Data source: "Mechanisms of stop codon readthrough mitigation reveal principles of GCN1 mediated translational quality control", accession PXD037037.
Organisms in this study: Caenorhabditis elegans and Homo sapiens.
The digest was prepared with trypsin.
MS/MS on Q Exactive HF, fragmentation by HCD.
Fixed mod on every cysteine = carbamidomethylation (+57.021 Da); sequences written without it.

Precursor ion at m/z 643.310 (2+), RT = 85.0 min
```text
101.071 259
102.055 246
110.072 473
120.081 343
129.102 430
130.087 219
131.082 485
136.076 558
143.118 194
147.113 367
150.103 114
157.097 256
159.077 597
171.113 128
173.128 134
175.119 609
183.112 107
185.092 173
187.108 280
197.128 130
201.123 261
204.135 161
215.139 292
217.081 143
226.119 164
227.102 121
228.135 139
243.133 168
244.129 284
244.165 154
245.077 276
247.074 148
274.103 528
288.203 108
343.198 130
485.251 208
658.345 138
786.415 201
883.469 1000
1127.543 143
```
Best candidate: SADEPSTIFYR (0.99)
Chemical formula: C57H84N14O20
Calculated monoisotopic mass: 1284.5986 Da
Bond coverage: 6 of 10
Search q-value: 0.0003
Neutral mass: 1284.605 Da
Annotation:
```text
101.071 259 unknown
102.055 246 E immonium
110.072 473 unknown
120.081 343 F immonium
129.102 430 unknown
130.087 219 unknown
131.082 485 a2
136.076 558 Y immonium
143.118 194 unknown
147.113 367 unknown
150.103 114 unknown
157.097 256 int PS-CO
159.077 597 b2
171.113 128 unknown
173.128 134 unknown
175.119 609 y1
183.112 107 unknown
185.092 173 int PS
187.108 280 unknown
197.128 130 int TI-H2O
201.123 261 unknown
204.135 161 unknown
215.139 292 int TI
217.081 143 int DE-CO
226.119 164 unknown
227.102 121 int EP
228.135 139 unknown
243.133 168 unknown
244.129 284 unknown
244.165 154 unknown
245.077 276 int DE
247.074 148 unknown
274.103 528 b3
288.203 108 unknown
343.198 130 unknown
485.251 208 y3
658.345 138 unknown
786.415 201 y6
883.469 1000 y7
1127.543 143 y9
```